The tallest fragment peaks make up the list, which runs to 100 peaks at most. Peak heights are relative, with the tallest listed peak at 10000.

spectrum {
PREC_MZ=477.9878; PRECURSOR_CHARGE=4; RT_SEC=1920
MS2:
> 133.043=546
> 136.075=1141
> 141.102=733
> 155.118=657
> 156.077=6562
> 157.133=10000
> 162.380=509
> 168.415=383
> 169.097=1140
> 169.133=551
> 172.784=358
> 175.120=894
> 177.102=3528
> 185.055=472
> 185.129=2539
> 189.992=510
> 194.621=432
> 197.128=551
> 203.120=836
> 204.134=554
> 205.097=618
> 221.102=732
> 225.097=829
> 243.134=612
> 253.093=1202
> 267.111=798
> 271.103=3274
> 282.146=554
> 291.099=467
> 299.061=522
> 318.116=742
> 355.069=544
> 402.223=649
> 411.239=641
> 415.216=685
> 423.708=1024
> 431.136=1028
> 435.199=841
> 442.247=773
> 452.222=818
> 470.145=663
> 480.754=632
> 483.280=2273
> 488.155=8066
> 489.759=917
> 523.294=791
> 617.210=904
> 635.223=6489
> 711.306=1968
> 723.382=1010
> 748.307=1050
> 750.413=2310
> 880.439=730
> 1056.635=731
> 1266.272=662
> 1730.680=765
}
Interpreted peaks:
m/z 156.08: y1 +H
m/z 271.10: y2 +D
m/z 431.14: y3 +C(+57.02)
m/z 488.16: y4 +G
m/z 635.22: y5 +F
m/z 318.12: y5^2+
m/z 748.31: y6 +L
m/z 185.13: b2 +AI
m/z 253.09: y2-18
m/z 470.15: y4-18
m/z 617.21: y5-18
m/z 157.13: a2
m/z 141.10: internal-PA-28
m/z 169.10: internal-PA
m/z 177.10: internal-FG-28
m/z 205.10: internal-FG
m/z 243.13: internal-LE
m/z 267.11: internal-EH
m/z 415.22: internal-TALE
m/z 435.20: internal-PAEH
m/z 133.04: immonium C(cam)
Assignment: AIPAEHKTALELFGC(+57.02)DH
Reliability: 90%
Close rivals: -
Mods: carbamidomethylation on C15
Chemical formula: C84H129N23O26S
Calculated mass: 1907.9200 Da
Share of listed intensity explained: 65%
Bonds covered: 7 of 16
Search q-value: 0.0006
Organism: Salmo salar
Precursor neutral mass: 1907.922 Da
Order taken from the database: A1-I2, P3-E11

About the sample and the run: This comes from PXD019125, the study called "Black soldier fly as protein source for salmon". organism=Salmo salar. Recorded for this sample: material: skin mucus; time: 7 weeks of feeding. The peptides result from digestion with trypsin. Acquisition: HCD on Q Exactive.